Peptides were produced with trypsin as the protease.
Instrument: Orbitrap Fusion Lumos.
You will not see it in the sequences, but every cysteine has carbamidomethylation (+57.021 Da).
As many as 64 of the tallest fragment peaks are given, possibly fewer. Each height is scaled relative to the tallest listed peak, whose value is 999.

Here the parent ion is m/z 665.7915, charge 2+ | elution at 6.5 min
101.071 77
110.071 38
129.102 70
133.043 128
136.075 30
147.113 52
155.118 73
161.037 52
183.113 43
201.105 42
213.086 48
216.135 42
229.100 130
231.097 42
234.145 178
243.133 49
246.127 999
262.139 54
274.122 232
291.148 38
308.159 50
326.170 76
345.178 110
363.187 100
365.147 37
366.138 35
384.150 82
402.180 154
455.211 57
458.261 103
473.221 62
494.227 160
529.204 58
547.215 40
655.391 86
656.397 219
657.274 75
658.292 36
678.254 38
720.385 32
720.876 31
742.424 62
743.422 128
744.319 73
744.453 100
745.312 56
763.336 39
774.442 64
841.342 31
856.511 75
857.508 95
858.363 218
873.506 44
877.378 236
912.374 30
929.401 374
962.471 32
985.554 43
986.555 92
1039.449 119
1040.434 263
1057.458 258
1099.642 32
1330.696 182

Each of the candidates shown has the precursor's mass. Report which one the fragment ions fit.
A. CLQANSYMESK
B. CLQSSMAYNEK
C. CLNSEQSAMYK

Which one? A, CLQANSYMESK. Matches among the b and y ions: 11 for A, 5 for B and 3 for C.

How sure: high, 99%
Fragment ions: 101.071 [imm(Q)], 129.102 [y1-H2O], 133.043 [a1], 136.075 [imm(Y)], 147.113 [y1], 216.135 [y2-H2O], 234.145 [y2], 246.127 [a2], 274.122 [b2], 345.178 [y3-H2O], 363.187 [y3], 365.147 [int NSY], 402.180 [b3], 455.211 [b4-H2O], 473.221 [b4], 494.227 [y4], 657.274 [prec-NH3^2+], 744.319 [y6], 841.342 [y7-NH3], 858.363 [y7], 912.374 [y8-NH3], 929.401 [y8], 1039.449 [y9-H2O], 1040.434 [y9-NH3], 1057.458 [y9]